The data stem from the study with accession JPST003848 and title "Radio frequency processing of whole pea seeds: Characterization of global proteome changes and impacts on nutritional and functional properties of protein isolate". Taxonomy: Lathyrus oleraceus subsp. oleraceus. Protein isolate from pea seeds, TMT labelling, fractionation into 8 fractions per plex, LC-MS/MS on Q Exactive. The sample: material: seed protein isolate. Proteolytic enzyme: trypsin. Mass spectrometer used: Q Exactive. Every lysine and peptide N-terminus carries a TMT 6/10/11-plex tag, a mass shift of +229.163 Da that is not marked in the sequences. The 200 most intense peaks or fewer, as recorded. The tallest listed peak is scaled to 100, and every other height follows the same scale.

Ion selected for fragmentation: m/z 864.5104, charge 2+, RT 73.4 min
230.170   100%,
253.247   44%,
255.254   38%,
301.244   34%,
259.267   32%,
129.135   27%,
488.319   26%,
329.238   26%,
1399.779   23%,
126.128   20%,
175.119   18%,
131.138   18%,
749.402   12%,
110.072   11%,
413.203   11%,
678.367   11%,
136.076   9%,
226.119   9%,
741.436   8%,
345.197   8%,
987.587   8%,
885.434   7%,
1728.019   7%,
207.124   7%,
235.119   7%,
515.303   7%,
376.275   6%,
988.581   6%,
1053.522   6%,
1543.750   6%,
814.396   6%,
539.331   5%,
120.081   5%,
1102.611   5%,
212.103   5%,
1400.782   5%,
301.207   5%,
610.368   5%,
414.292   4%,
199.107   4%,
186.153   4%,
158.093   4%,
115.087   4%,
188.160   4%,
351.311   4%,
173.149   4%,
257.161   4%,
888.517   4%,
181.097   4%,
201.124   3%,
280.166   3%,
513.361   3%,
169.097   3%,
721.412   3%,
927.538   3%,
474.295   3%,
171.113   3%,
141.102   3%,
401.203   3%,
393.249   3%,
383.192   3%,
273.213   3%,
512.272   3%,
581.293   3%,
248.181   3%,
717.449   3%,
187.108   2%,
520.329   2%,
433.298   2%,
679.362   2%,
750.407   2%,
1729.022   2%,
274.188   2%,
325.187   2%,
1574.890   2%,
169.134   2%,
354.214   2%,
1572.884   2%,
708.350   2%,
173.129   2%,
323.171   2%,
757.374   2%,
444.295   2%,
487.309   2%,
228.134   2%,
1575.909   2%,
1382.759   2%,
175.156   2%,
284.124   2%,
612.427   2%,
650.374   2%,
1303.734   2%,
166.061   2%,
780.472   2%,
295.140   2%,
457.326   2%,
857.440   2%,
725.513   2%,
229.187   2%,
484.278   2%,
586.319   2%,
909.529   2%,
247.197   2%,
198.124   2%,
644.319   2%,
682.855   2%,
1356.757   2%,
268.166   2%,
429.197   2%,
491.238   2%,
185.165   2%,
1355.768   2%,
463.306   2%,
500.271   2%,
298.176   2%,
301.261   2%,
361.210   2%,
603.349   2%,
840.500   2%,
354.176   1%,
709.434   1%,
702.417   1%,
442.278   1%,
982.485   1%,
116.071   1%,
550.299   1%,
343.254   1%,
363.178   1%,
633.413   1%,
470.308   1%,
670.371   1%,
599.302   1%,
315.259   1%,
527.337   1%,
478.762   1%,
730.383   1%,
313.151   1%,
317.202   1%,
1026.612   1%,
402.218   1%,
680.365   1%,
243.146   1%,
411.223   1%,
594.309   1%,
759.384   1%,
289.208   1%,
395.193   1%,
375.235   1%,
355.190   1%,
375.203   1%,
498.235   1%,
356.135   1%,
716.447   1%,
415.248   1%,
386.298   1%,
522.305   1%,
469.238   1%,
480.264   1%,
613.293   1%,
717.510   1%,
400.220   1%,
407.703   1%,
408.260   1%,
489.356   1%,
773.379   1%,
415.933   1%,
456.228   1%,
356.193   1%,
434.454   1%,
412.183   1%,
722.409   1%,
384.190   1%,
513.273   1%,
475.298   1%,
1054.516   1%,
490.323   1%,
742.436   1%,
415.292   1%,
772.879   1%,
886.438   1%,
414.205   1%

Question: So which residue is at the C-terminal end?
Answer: Arginine, R.

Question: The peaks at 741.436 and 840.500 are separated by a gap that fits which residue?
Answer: A gap of 99.064 fits valine (V), residue mass 99.068.

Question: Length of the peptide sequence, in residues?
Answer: Its length is 14 residues.

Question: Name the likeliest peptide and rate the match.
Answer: VPTVDVSVVDLTVR
Certainty: very strong
Next best: none close

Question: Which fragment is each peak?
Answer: 175.12 is y1 +R; 274.19 is y2 +V; 375.24 is y3 +T; 488.32 is y4 +L; 603.35 is y5 +D; 702.42 is y6 +V; 888.52 is y8 +SV; 987.59 is y9 +V; 1102.61 is y10 +D; 1399.78 is y13 +PTV; 329.24 is b1 +V; 527.34 is b3 +PT; 741.44 is b5 +VD; 840.50 is b6 +V; 927.54 is b7 +S; 1026.61 is b8 +V; 158.09 is y1-17; 257.16 is y2-17; 470.31 is y4-18; 586.32 is y5-17; 1382.76 is y13-17; 909.53 is b7-18; 301.24 is a1; 1728.02 is prec; 280.17 is int. PTV-18; 298.18 is int. PTV; 401.20 is int. VDVS; 413.20 is int. PTVD; 512.27 is int. PTVDV; 599.30 is int. PTVDVS; 230.17 is cleaved tag; 126.13 is tag reporter; 129.14 is tag reporter; 131.14 is tag reporter; 414.21 is int. PTVD iso1; 513.27 is int. PTVDV iso1; 742.44 is b5 iso1; 1400.78 is y13 iso1; 1729.02 is prec iso1

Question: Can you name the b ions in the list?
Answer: b1, b3, b5, b6, b7 and b8.

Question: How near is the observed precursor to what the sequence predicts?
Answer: m/z calculated: 864.5089. Resulting error: +1.8 ppm.